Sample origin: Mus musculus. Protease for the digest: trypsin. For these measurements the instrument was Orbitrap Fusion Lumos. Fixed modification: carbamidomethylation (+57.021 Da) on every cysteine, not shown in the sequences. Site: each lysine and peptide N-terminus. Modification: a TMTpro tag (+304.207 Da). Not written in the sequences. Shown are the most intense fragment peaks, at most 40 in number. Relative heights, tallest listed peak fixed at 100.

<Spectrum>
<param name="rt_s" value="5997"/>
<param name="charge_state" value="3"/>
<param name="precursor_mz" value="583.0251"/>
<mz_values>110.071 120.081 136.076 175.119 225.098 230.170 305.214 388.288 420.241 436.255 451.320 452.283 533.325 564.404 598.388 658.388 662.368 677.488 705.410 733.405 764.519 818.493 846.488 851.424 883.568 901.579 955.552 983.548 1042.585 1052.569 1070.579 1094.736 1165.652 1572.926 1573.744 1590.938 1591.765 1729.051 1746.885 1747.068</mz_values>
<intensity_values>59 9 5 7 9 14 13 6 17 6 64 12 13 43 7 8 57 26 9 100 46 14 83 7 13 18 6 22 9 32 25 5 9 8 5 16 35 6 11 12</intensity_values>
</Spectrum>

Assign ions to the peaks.
| m/z | ion |
|---|---|
| 451.320 | y1 |
| 564.404 | y2 |
| 677.488 | y3 |
| 764.519 | y4 |
| 901.579 | y5 |
| 420.241 | b1 |
| 533.325 | b2 |
| 662.368 | b3 |
| 733.405 | b4 |
| 846.488 | b5 |
| 983.548 | b6 |
| 1070.579 | b7 |
| 883.568 | y5-H2O |
| 1052.569 | b7-H2O |
| 1165.652 | b8-H2O |
| 705.410 | a4 |
| 818.493 | a5 |
| 955.552 | a6 |
| 1042.585 | a7 |
| 1747.068 | parent |
| 225.098 | internal-HS |
| 110.071 | imm. H |
| 305.214 | tag ion |

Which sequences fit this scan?
DLEALHSLLK, probability 0.99

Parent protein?
Dystonin (Dst, Q91ZU6), residues 4250 to 4259.